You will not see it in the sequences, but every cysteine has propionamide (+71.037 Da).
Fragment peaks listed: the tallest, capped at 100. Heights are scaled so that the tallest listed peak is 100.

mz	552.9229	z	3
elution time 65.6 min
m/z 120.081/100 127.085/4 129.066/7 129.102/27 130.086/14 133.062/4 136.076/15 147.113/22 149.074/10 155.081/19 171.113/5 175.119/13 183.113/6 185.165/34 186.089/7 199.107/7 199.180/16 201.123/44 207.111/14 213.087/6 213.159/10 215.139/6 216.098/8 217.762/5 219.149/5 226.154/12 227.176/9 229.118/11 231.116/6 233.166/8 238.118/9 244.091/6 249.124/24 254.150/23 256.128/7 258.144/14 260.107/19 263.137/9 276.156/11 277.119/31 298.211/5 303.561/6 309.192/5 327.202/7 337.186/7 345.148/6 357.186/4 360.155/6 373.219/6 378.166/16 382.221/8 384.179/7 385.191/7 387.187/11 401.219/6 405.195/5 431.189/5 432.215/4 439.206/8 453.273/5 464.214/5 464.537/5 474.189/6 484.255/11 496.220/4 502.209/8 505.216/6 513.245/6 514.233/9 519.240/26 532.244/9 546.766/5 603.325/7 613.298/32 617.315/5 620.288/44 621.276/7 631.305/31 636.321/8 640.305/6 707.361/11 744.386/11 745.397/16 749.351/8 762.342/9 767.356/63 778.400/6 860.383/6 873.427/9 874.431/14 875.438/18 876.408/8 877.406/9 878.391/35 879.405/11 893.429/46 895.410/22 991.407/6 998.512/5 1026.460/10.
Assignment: FETPGVMQFTNEEK
Reliability: firm
Close rivals: none close
PTMs: none
Theoretical neutral mass: 1655.7501 Da
Precursor mass error: -2.0 ppm
Cleavages seen: 11 of 13
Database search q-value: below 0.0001
Neutral mass: 1655.747 Da
Residues whose order the peaks leave open: F1-E2, P4-G5
Peaks accounted for: immonium F (120.08), internal PG-CO (127.09), y1-H2O (129.10), y1-NH3 (130.09), y1 (147.11), internal PG (155.08), internal TP-CO (171.11), internal TP (199.11), internal TN (216.10), internal VM (231.12), internal TPG-H2O (238.12), internal NE (244.09), a2 (249.12), internal PGV (254.15), internal TPG (256.13), y2-H2O (258.14), internal MQ (260.11), y2 (276.16), b2 (277.12), b3-H2O (360.16), b3 (378.17), y6(2+) (384.18), internal PGVM (385.19), y3-H2O (387.19), y3 (405.20), y7-H2O(2+) (439.21), y4-NH3 (502.21), y8-NH3(2+) (505.22), internal PGVMQ (513.25), b5-H2O (514.23), y4 (519.24), b5 (532.24), b6-H2O (613.30), y5 (620.29), b6 (631.31), y11(2+) (640.31), y6-H2O (749.35), b7 (762.34), y6 (767.36), y7-H2O (877.41), y7-NH3 (878.39), y7 (895.41), y8 (1026.46)

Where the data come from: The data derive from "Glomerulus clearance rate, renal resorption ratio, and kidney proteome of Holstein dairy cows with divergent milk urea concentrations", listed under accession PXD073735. Biological source: Bos taurus. The study asks why Holstein dairy cows with high milk urea concentrations have lower renal clearance of urea, uric acid and creatinine. It compares renal clearance and the kidney cortex and medulla proteome of 9 high-milk-urea cows with 9 low-milk-urea cows kept on the same diet. Sample conditions: strain: German Holstein; material: kidney cortex and medulla; medium: total mixed ration, 15% crude protein. The digest was prepared with trypsin. The data come from Q Exactive HF.